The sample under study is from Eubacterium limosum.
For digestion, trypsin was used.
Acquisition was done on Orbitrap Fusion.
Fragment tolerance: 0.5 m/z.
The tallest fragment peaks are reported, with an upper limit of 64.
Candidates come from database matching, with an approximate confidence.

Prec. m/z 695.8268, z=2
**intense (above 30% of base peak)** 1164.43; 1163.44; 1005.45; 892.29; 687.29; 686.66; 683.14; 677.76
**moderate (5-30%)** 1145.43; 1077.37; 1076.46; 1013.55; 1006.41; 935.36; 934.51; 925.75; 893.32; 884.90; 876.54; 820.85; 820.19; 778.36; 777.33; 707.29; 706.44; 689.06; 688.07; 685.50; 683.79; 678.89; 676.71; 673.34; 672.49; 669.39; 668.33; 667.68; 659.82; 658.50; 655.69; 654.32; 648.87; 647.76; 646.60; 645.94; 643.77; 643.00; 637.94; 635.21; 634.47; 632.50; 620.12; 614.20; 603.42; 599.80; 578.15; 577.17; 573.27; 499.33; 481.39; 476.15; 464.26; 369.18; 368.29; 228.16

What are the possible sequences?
{"VQSAIDAETDADR": "99%"}

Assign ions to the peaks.
* 1163.44 = y11+
* 892.29 = y8+
* 687.29 = prec-H2O++
* 1164.43 = y11+ iso1
* 1005.45 = y9+
* 893.32 = y8+ iso1
* 706.44 = y6+
* 577.17 = y5+
* 1006.41 = y9+ iso1
* 685.50 = b7+
* 499.33 = b5+
* 668.33 = b7-NH3+
* 646.60 = y12++
* 1076.46 = y10+
* 777.33 = y7+
* 228.16 = b2+
* 476.15 = y4+
* 614.20 = b6+
* 707.29 = y6+ iso1
* 1077.37 = y10+ iso1
* 578.15 = y5+ iso1
* 369.18 = b4-NH3+
* 368.29 = b4-H2O+
* 481.39 = b5-H2O+
* 1013.55 = b10-NH3+
* 1145.43 = y11-H2O+

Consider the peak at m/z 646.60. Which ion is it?
m/z: 646.60 | Ion: y12++ | Description: the last 12 residues (QSAIDAETDADR), charge 2+

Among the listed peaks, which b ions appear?
b2, b5, b6 and b7.

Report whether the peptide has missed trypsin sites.
None.